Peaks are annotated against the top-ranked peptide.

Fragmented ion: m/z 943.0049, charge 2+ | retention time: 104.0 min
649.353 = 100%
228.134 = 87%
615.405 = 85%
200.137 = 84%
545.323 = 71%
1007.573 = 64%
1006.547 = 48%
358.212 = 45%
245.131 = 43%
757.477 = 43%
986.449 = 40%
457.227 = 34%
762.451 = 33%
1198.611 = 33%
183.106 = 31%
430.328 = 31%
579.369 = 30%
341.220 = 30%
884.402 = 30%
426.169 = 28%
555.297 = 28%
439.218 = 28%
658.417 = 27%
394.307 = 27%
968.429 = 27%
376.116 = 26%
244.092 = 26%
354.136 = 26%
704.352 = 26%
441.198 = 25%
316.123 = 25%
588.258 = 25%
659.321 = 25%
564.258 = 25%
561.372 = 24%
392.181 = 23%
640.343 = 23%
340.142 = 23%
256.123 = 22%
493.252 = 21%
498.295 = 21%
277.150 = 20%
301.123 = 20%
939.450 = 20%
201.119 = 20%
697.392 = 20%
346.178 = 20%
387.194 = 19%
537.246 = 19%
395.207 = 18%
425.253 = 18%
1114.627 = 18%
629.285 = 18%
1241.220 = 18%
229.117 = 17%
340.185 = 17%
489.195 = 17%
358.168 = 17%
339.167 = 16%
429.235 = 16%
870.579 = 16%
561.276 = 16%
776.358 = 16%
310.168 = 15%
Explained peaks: [(439.218, "y(3) +EYK"), (649.353, "y(5) +PL"), (762.451, "y(6) +L"), (1006.547, "y(8) +PF"), (228.134, "b(2) +NL"), (341.220, "b(3) +I"), (200.137, "a(2)"), (340.185, "internal PLE"), (358.212, "internal FIP"), (392.181, "internal IDY"), (697.392, "internal PFLPLE")]
Possible peptides:
1) NLIDYFIPFLPLEYK, probability 0.90
Molecular formula: C95H137N17O23 | Theoretical neutral mass: 1884.0073 Da | Mass error: -6.4 ppm | Share of listed intensity explained: 27% | Precursor neutral mass: 1883.995 Da | Residues the ladder does not order: N1-L2, D4-I7, P8-F9, P11-L12, E13-K15
Probable second peptide in the scan: VIPSHTSFLDTWEAMEDLVIEGLVK, 3+, precursor 943.81. Ions: y(6) 658.417, y(7) 757.477, y(10) 1114.627, b(11) 1198.611

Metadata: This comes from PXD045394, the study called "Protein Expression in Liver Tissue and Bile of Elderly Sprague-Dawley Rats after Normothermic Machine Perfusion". The biological material was derived from Rattus norvegicus. Sample details: strain: Sprague-Dawley; material: liver tissue. Protein digestion was performed with trypsin. The measurements were made on impact II.